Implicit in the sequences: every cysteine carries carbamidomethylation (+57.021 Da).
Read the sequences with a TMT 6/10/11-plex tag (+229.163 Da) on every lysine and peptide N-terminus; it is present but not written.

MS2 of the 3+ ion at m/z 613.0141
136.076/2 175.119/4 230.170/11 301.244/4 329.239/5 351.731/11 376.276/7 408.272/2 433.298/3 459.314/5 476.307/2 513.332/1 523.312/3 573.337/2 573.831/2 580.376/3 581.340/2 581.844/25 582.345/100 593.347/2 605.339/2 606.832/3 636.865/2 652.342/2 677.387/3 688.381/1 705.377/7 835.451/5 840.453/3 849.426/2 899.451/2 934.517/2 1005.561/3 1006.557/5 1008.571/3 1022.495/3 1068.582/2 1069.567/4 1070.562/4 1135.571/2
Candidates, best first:
1) KDLPSADSVQYR | 0.90
Modifications: only the fixed ones
Elemental formula: C75[13C]8H135N19[15N]2O25
Calculated monoisotopic mass: 1836.0147 Da
Measured neutral mass: 1836.020 Da
Assignments: Imm-Y = 136.08, y1+ = 175.12, whole tag = 230.17, b2++ = 351.73, b3++ = 408.27, b7++ = 593.35, b8++ = 636.87, y5+ = 652.34, b9-H2O++ = 677.39, y9+ = 1022.50, y10+ = 1135.57

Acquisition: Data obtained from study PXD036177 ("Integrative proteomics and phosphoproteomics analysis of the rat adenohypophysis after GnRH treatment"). Sampled organism(s): Rattus norvegicus. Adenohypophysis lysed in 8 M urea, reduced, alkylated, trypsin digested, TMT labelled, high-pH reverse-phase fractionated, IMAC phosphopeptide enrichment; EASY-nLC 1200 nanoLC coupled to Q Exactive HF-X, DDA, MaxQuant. Recorded for this sample: material: adenohypophysis; multiplexed conditions: negative control and GnRH (gonadorelin) treated. The protease here was trypsin. Fragmentation | HCD.